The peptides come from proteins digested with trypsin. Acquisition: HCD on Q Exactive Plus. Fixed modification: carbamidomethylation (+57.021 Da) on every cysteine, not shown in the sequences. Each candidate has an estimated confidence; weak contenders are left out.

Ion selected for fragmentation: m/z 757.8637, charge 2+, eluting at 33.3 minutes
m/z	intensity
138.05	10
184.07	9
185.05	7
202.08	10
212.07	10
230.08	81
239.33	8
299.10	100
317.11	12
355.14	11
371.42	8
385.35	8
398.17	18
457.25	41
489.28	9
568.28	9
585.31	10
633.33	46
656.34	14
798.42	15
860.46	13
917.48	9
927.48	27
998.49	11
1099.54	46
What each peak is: 457.25 = y5+, 585.31 = y6+ +Q, 656.34 = y7+ +A, 798.42 = y9+ +AA, 927.48 = y10+ +E, 998.49 = y11+ +A, 1099.54 = y12+ +T, 230.08 = b2+ +ND, 317.11 = b3+ +S, 568.28 = y6-NH3+, 212.07 = b2-H2O+, 299.10 = b3-H2O+, 398.17 = b4-H2O+, 202.08 = a2+
Suggested sequence: NDSVTAEAAAQSGASK(+8)
Estimated probability: 99%
Mods: a heavy SILAC label on K16
Molecular formula: C53[13C]6H99N17[15N]2O27
Precursor mass error: +1.9 ppm
Intensity explained: 74%
Residues whose order the peaks leave open: N1-D2, S12-K16